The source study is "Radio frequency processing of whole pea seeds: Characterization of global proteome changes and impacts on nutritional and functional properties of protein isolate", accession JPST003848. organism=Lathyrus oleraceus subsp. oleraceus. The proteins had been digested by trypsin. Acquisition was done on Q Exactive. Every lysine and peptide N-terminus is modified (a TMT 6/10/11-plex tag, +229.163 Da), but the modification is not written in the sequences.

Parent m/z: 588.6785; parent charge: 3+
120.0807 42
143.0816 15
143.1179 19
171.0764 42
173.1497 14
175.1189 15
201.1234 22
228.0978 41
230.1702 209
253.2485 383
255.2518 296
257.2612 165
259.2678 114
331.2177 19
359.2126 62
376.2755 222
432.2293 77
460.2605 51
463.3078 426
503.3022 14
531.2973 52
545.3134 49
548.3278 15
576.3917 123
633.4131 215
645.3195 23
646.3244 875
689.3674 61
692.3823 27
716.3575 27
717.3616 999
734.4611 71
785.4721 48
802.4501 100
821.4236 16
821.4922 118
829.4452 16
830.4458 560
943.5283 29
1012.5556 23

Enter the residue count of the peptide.
It contains 13 residues.

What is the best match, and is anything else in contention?
ETADALISTGLSK 0.99

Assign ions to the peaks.
376.2755 = y1 | 463.3078 = y2 | 576.3917 = y3 | 633.4131 = y4 | 734.4611 = y5 | 821.4922 = y6 | 359.2126 = b1 | 460.2605 = b2 | 531.2973 = b3 | 646.3244 = b4 | 717.3616 = b5 | 830.4458 = b6 | 943.5283 = b7 | 1012.5556 = b8-H2O | 331.2177 = a1 | 503.3022 = a3 | 689.3674 = a5 | 802.4501 = a6 | 201.1234 = int(IS) | 230.1702 = tag ion